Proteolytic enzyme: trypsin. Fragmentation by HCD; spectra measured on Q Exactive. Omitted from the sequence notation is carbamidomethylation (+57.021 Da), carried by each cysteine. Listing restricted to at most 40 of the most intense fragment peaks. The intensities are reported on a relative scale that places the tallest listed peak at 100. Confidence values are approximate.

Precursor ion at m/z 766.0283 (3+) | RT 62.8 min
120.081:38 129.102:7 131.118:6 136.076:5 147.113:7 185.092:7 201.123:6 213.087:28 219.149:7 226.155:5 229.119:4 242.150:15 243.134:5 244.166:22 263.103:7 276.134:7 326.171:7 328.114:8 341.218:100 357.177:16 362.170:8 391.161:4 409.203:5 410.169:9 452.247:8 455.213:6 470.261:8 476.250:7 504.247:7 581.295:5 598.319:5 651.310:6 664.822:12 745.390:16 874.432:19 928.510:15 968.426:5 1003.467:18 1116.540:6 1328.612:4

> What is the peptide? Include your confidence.
LQDFFTTDPDLEEFQEPPK
How sure: secure

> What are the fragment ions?
341.218: y3
120.081: F immonium
213.087: internal-DP
244.166: y2
874.432: y7
1003.467: y8
357.177: b3
745.390: y6
242.150: b2
664.822: y11++
410.169: internal-DFF
470.261: y4
328.114: internal-DPD
452.247: y4-H2O
276.134: internal-FQ
504.247: b4
326.171: internal-PDL
147.113: y1
129.102: y1-H2O
476.250: a4
263.103: internal-DF
185.092: internal-DP-CO
651.310: b5
455.213: internal-PDLE
201.123: internal-DL-CO
968.426: b8
581.295: y5-NH3
226.155: y2-H2O
243.134: internal-LE
598.319: y5
229.119: internal-DL
391.161: internal-QDF

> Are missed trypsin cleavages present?
Zero.

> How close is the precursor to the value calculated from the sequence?
We calculate m/z 766.0267, so the error is +2.1 ppm.

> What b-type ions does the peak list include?
b2, b3, b4, b5 and b8.

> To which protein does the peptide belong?
DNA (cytosine-5)-methyltransferase 3B (Dnmt3b, Q3KR45), residues 551 to 569.